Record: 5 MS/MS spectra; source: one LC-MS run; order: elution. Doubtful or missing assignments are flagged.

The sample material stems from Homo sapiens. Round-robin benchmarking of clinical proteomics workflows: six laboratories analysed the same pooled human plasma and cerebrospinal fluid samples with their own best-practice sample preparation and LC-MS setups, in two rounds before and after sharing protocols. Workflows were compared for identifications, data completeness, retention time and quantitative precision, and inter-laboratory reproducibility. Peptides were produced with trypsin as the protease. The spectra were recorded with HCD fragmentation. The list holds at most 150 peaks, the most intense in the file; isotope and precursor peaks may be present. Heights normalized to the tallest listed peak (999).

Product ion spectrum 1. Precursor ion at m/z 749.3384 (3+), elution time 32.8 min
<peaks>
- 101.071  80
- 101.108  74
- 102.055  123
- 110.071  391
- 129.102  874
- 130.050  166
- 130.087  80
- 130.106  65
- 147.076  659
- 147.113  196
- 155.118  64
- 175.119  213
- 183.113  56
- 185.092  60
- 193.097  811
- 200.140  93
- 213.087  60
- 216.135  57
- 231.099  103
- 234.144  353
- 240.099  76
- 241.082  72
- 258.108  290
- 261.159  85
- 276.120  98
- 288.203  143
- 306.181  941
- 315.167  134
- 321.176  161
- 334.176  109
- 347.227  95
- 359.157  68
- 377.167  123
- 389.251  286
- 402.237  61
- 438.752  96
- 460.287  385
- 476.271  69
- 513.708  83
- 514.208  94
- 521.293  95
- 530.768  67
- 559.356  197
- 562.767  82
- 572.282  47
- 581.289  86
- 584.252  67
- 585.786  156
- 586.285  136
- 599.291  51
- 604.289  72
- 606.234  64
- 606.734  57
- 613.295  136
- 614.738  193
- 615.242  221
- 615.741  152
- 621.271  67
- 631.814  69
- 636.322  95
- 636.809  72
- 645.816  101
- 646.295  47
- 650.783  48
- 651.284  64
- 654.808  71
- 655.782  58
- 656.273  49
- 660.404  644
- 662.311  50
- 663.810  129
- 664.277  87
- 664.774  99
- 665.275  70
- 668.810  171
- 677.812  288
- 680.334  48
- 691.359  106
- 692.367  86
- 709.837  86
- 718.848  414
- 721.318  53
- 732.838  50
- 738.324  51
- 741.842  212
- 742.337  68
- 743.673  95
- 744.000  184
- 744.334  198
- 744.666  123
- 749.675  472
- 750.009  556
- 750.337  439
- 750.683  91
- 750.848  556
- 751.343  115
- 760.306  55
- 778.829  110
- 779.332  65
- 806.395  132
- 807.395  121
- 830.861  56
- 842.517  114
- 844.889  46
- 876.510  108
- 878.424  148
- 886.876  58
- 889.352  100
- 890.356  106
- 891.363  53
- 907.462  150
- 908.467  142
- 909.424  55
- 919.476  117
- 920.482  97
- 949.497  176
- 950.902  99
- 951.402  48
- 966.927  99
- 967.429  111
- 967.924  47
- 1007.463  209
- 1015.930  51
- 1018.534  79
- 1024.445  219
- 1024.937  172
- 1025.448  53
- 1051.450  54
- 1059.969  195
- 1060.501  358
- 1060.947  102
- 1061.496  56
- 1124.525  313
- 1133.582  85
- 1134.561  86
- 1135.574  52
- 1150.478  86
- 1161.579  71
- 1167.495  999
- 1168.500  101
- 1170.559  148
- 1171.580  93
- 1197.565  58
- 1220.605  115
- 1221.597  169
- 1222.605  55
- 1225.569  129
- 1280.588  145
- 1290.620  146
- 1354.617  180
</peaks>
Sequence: KAN[Deamidated]DESNEHSDVIDSQELSK
Certainty: 65%
Other possibilities: KANDESN[Deamidated]EHSDVIDSQELSK, 30%
Ion assignments for the first candidate: 101.071 immonium Q, 101.108 a1, 102.055 immonium E, 110.071 immonium H, 129.102 y1-H2O, 130.087 y1-NH3, 130.106 y1-H2O 13C, 147.113 y1, 183.113 b2-NH3, 200.140 b2, 216.135 y2-H2O, 234.144 y2, 315.167 b3, 347.227 y3, 476.271 y4, 513.708 b9^2, 514.208 b9^2 13C, 606.234 b11-NH3^2, 606.734 b11-NH3^2 13C, 614.738 b11^2, 615.242 b11^2 13C, 615.741 b11^2 13C2, 664.277 b12^2, 664.774 b12^2 13C, 665.275 b12^2 13C2, 691.359 y6, 692.367 y6 13C, 743.673 prec-NH3^3, 760.306 b7, 806.395 y7, 807.395 y7 13C, 889.352 b8, 890.356 b8 13C, 891.363 b8 13C2, 919.476 y8, 920.482 y8 13C, 1018.534 y9, 1133.582 y10, 1220.605 y11

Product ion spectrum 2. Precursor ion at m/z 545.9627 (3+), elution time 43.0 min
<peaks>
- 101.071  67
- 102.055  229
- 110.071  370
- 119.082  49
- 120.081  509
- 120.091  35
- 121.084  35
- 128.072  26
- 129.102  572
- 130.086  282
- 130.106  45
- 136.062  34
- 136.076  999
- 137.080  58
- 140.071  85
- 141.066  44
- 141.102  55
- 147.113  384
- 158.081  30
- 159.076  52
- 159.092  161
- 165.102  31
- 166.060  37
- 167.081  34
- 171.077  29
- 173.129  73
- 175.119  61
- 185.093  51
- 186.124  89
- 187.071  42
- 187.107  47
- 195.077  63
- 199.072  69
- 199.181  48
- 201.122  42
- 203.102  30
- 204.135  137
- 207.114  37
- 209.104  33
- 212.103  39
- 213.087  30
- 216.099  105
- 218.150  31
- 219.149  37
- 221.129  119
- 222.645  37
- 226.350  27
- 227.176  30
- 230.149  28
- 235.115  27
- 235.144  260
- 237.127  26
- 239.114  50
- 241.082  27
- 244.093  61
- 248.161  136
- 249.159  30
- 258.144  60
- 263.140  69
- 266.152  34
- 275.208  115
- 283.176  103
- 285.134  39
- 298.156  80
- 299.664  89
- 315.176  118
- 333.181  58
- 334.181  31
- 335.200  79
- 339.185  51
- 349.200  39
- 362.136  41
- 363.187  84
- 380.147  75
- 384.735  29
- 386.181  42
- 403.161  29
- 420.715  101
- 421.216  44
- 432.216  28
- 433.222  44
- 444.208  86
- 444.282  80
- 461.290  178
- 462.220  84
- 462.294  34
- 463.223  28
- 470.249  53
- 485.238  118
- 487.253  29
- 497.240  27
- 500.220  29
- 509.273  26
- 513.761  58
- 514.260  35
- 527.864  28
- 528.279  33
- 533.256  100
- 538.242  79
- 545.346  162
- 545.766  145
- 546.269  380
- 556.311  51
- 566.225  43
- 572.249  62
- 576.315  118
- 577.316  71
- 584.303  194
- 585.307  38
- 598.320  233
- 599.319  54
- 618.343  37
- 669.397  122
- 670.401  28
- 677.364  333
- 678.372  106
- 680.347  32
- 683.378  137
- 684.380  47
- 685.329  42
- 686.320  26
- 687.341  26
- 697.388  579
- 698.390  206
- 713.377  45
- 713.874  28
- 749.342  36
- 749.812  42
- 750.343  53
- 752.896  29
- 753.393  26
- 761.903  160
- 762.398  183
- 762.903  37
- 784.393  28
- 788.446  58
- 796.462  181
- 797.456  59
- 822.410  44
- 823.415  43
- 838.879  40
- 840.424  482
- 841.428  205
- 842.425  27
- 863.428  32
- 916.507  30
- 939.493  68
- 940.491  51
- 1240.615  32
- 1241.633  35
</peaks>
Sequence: IPK[Carbamidomethyl]SDVVYTDWKK
Certainty: 85%
Other possibilities: none of these, 15%
Backbone bonds with an ion: 11 of 12
Ion assignments: 129.102 y1-H2O, 130.086 y1-NH3, 130.106 y1-H2O 13C, 136.076 immonium Y, 137.080 immonium Y 13C, 147.113 y1, 159.092 immonium W, 235.144 int VY-CO, 263.140 int VY, 275.208 y2, 283.176 int PK[Carbamidomethyl], 299.664 b5^2, 339.185 y5^2, 349.200 b6^2, 362.136 int YTD-H2O, 380.147 int YTD, 403.161 int TDW, 420.715 y6^2, 421.216 y6^2 13C, 461.290 y3, 462.294 y3 13C, 470.249 y7^2, 485.238 int PK[Carbamidomethyl]SD, 487.253 int K[Carbamidomethyl]SDV, 566.225 int YTDW, 576.315 y4, 577.316 y4 13C, 584.303 int PK[Carbamidomethyl]SDV, 585.307 int PK[Carbamidomethyl]SDV 13C, 598.320 b5, 599.319 b5 13C, 669.397 a6, 670.401 a6 13C, 677.364 y5, 678.372 y5 13C, 683.378 int PK[Carbamidomethyl]SDVV, 684.380 int PK[Carbamidomethyl]SDVV 13C, 697.388 b6, 698.390 b6 13C, 713.377 y11^2, 713.874 y11^2 13C, 752.896 y12-H2O^2, 753.393 y12-H2O^2 13C, 761.903 y12^2, 762.398 y12^2 13C, 762.903 y12^2 13C2, 796.462 b7, 822.410 y6-H2O, 823.415 y6-H2O 13C, 840.424 y6, 841.428 y6 13C, 842.425 y6 13C2, 939.493 y7, 940.491 y7 13C, 1240.615 y10

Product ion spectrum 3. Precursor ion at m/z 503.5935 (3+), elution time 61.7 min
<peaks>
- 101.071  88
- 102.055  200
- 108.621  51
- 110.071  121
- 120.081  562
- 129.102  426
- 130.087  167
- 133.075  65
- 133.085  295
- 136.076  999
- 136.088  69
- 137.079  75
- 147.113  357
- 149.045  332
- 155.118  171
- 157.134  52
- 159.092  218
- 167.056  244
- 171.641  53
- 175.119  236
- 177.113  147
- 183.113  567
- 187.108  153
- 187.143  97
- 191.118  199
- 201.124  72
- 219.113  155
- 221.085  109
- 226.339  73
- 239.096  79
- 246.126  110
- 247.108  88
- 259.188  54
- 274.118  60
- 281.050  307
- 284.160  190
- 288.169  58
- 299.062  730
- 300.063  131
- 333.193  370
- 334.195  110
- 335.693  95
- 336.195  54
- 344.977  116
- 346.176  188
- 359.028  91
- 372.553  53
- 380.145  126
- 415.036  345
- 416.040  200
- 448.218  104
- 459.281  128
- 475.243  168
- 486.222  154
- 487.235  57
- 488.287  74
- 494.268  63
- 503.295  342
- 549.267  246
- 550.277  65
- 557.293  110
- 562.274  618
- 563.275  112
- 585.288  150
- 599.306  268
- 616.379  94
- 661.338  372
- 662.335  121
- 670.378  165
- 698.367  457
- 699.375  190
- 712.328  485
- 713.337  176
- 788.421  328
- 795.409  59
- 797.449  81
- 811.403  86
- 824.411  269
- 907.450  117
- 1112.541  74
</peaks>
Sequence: IPK[Carboxymethyl]SDVVYTDWK
Certainty: 70%
Other possibilities: none of these, 30%
Ion assignments: 129.102 y1-H2O, 130.087 y1-NH3, 136.076 immonium Y, 137.079 immonium Y 13C, 147.113 y1, 159.092 immonium W, 333.193 y2, 334.195 y2 13C, 380.145 int YTD, 448.218 y3, 486.222 int PK[Carboxymethyl]SD, 549.267 y4, 585.288 int PK[Carboxymethyl]SDV, 599.306 b5, 670.378 a6, 698.367 b6, 699.375 b6 13C, 712.328 y5, 713.337 y5 13C, 797.449 b7, 811.403 y6, 1112.541 y9

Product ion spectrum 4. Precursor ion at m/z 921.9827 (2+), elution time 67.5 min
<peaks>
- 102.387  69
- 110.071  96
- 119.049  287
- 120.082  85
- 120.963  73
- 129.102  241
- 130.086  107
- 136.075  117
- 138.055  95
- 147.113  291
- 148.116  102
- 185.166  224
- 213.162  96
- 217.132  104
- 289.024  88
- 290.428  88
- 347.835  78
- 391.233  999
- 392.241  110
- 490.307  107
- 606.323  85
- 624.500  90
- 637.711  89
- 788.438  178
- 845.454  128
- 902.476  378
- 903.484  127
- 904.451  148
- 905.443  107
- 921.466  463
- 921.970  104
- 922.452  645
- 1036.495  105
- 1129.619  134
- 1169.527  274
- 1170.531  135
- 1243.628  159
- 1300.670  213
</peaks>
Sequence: VLGGGGTGGGGGLGGPGGSVPFK at M+1
Certainty: 90%
Other possibilities: -
Backbone bonds with an ion: 10 of 22
Ion assignments: 120.082 immonium F, 129.102 y1-H2O, 130.086 y1-NH3, 147.113 y1, 185.166 a2, 213.162 b2, 391.233 y3, 490.307 y4, 788.438 y8, 845.454 y9, 902.476 y10, 903.484 y10 13C, 1129.619 y13, 1243.628 y15, 1300.670 y16

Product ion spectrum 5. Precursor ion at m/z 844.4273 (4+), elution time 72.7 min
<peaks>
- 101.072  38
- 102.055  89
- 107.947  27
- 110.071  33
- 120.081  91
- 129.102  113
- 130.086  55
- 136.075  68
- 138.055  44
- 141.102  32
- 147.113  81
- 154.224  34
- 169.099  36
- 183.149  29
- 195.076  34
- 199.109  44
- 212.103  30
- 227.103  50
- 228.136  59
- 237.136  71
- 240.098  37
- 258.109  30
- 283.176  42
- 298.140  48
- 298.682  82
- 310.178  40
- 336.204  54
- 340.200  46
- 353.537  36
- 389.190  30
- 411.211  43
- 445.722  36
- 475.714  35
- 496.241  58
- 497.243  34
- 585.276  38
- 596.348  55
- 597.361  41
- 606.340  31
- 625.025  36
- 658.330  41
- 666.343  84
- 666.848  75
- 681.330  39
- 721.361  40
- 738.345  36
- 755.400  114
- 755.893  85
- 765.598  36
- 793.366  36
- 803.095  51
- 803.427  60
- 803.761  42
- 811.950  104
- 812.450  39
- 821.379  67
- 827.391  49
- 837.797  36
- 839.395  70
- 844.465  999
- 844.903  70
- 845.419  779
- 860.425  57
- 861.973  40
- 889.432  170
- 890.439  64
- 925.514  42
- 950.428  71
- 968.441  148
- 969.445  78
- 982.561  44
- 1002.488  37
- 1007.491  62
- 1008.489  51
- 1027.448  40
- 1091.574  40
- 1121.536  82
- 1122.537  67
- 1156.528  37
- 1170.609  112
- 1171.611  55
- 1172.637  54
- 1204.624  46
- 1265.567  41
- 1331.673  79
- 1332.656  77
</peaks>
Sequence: VHVSEEGTEPEAM[Oxidation]LQVLGPK[Carbamidomethyl]PALPAGTEDTAK
Certainty: 35%
Other possibilities: none of these, 65%
Ion assignments: 101.072 immonium Q, 102.055 immonium E, 110.071 immonium H, 129.102 y1-H2O, 130.086 y1-NH3, 147.113 y1, 237.136 b2, 298.140 int PEA, 336.204 b3, 340.200 int GPK[Carbamidomethyl], 389.190 int M[Oxidation]LQ, 475.714 b9-H2O^2, 681.330 b6, 738.345 b7, 755.400 y15^2, 803.095 y23^3, 803.427 y23^3 13C, 803.761 y23^3 13C2, 811.950 y16^2, 812.450 y16^2 13C, 821.379 b8-H2O, 827.391 b15^2, 839.395 b8, 889.432 y9, 890.439 y9 13C, 925.514 y18^2, 950.428 b9-H2O, 968.441 b9, 969.445 b9 13C, 1170.609 y12, 1171.611 y12 13C, 1265.567 b12